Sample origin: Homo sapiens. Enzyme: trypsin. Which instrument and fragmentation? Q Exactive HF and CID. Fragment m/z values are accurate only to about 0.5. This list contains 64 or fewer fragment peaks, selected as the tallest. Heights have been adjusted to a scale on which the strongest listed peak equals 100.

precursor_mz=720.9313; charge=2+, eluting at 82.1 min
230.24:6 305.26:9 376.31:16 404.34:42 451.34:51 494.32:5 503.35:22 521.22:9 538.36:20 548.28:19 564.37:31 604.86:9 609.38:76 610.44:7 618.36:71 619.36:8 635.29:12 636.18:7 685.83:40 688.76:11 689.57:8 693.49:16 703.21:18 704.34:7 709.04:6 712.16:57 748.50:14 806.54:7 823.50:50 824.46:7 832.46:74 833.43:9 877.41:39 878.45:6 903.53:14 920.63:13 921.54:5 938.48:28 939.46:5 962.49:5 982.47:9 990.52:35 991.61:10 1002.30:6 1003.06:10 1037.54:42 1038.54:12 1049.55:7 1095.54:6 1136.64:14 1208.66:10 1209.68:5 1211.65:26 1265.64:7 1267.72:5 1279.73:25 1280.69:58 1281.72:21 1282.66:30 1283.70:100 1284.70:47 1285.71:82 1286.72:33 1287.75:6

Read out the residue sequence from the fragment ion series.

The precursor has m/z 720.9313 and charge 2+, which gives a neutral mass of 1439.848 Da.

The y ladder begins at 19.018 (water plus a proton) and is read from the C-terminus:
y1 451.34: +432.32 = K(+304.21)
y2 538.36: +87.02 = S
y3 609.38: +71.02 = A
y5 823.50: +214.12 = a gap that may be D + V, or L/I + T (this step gives no order)
y6 938.48: +114.98 = D
y7 1037.54: +99.06 = V
Step from the final y ion to the whole peptide (MH+): 403.32 = V with the terminal +304.21

b ladder from the N-terminus, baseline proton = 1.007:
b1 404.34: +403.33 = V with the terminal +304.21
b2 503.35: +99.01 = V
b3 618.36: +115.01 = D
b5 832.46: +214.10 = a gap that may be D + V, or L/I + T (this step gives no order)
b6 903.53: +71.07 = A
b7 990.52: +86.99 = S
MH+ minus water minus the last b ion: 432.32 = K(+304.21)

These singly charged ions give only part of the sequence: [TMTpro]-VVD[214.10]ASK[TMTpro].

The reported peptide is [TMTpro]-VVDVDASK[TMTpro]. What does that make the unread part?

Gap 214.10 -> VD (214.095)
Calculated mass 1439.848 Da; observed 1439.848 Da.

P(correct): 0.95
Fragment ions: 376.31 a1, 404.34 b1, 451.34 y1, 503.35 b2, 538.36 y2, 609.38 y3, 610.44 y3 13C, 618.36 b3, 619.36 b3 13C, 712.16 p-H2O++, 806.54 y5-NH3, 823.50 y5, 824.46 y5 13C, 832.46 b5, 833.43 b5 13C, 903.53 b6, 938.48 y6, 939.46 y6 13C, 962.49 a7, 990.52 b7, 991.61 b7 13C, 1037.54 y7, 1038.54 y7 13C